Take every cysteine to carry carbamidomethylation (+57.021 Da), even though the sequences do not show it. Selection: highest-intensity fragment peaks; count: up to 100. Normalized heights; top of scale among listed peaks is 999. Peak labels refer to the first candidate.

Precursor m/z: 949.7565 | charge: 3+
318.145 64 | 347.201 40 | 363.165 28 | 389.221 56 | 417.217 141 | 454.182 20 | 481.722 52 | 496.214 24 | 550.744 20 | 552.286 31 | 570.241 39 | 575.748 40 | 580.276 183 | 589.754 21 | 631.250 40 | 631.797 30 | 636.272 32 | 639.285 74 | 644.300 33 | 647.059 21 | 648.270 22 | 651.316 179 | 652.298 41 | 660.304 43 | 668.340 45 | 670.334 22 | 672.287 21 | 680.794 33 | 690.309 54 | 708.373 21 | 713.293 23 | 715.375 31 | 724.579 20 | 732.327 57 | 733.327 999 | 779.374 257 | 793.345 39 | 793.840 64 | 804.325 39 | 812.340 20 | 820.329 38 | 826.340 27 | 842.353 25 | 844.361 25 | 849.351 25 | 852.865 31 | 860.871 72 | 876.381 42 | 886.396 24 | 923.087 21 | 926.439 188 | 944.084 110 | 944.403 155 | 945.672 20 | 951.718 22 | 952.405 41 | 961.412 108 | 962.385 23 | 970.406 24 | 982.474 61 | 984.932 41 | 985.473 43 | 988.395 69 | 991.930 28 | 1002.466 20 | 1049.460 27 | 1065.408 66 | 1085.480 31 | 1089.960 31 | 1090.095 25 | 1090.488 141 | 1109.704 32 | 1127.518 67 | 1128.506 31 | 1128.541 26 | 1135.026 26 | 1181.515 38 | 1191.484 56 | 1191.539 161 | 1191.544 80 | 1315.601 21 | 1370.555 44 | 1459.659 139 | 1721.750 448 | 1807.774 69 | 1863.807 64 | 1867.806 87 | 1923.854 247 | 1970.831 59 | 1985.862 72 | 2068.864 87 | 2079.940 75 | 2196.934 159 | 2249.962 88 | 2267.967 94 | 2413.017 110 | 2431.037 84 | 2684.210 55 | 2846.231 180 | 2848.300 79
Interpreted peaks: b3 at 318.145; y3 at 347.201; int YAQ at 363.165; a4 at 389.221; b4 at 417.217; y8++ at 481.722; a5 at 552.286; b5 at 580.276; y11++ at 631.797; y5 at 636.272; b6 at 651.316; y12++ at 660.304; b7-CH4SO at 715.375; y14++ at 732.327; y6 at 733.327; b7 at 779.374; y15++ at 812.340; y7-NH3 at 844.361; y16++ at 860.871; b8 at 926.439; parent-NH3+++ at 944.084; y19-H2O++ at 952.405; y19++ at 961.412; y21-H2O++ at 1089.960; y9 at 1090.488; b11 at 1127.518; y10 at 1191.544; y17 at 1807.774; b19-H2O at 1867.806; y20 at 2068.864; y21 at 2196.934; y22-H2O at 2249.962; y22 at 2267.967; y23-H2O at 2413.017; y23 at 2431.037
Match: AM(+15.99)VVYAQFGGSPCSGGATQTQPCETAR
Estimated probability: 0.99
Could also be: none found
PTMs: oxidation on M2
Chemical formula: C117H183N35O42S3
Theoretical neutral mass: 2846.2422 Da
Precursor mass error: +1.9 ppm
Backbone bonds with an ion: 18 of 26
Neutral mass: 2846.248 Da

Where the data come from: Digested with trypsin. The mass spectrometer used for acquisition was timsTOF Pro.